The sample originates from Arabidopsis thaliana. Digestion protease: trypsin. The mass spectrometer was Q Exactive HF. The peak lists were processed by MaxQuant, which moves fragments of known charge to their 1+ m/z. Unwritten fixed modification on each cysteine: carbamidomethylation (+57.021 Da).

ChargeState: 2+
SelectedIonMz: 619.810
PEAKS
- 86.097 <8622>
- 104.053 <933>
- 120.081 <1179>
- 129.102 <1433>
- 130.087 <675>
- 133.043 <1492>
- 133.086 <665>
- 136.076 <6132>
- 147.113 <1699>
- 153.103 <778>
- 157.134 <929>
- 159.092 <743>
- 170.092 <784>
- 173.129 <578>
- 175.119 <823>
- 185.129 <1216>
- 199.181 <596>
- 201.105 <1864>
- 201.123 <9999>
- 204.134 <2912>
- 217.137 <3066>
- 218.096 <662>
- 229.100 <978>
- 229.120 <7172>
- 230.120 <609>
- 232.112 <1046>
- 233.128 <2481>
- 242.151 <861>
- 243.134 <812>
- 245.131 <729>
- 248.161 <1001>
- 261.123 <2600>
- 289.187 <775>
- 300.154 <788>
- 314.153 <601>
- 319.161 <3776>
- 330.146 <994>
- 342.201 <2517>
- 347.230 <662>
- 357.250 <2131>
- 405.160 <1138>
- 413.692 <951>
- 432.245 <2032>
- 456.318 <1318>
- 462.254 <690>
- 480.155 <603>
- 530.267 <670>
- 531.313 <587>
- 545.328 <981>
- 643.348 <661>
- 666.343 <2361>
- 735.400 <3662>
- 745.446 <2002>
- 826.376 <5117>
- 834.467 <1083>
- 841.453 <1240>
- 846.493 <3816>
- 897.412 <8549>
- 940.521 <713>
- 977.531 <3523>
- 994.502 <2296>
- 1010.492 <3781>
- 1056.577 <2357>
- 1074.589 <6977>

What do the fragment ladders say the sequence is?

The 2+ precursor ion, m/z 619.810, has neutral mass 1237.605 Da.

y fragments, read from the C-terminus, starting with one water and one proton (19.018):
y1 147.113: +128.095 = K
y2 248.161: +101.048 = T
y3 347.230: +99.069 = V
y4 462.254: +115.024 = D
y6 666.343: +204.089 = maybe F + G; order not shown
y7 826.376: +160.033 = C(+57.02)
y8 897.412: +71.036 = A
y9 1010.492: +113.080 = L/I
Subtract the last y ion from the whole peptide (MH+): 228.12 = maybe D + L/I, or E + V; order not shown

Beginning at a proton (1.007), read the b ions from the N-terminus:
b2 229.120: +228.113 = maybe D + L/I, or E + V, or M + P; order not shown
b3 342.201: +113.081 = L/I

Together the steps give [228.113 Da]LAC[204.089 Da]DVTK, with each open stretch written as its mass. L stands for leucine or isoleucine, which have the same mass.

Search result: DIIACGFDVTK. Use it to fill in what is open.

228.113: DI, 228.111 by calculation
204.089: GF, 204.090 by calculation
Total: 1237.601 Da calculated, 1237.605 Da from the precursor.

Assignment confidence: 99%
Peaks accounted for: Imm-L/I = 86.097, Imm-F = 120.081, y1-H2O+ = 129.102, y1-NH3+ = 130.087, Imm-C(cam) = 133.043, y1+ = 147.113, internal IA-CO = 157.134, internal IA = 185.129, a2+ = 201.123, b2+ = 229.120, y2+ = 248.161, b3+ = 342.201, y3+ = 347.230, y7++ = 413.692, y4+ = 462.254, internal CGFD = 480.155, y6+ = 666.343, y7+ = 826.376, y8+ = 897.412, y9+ = 1010.492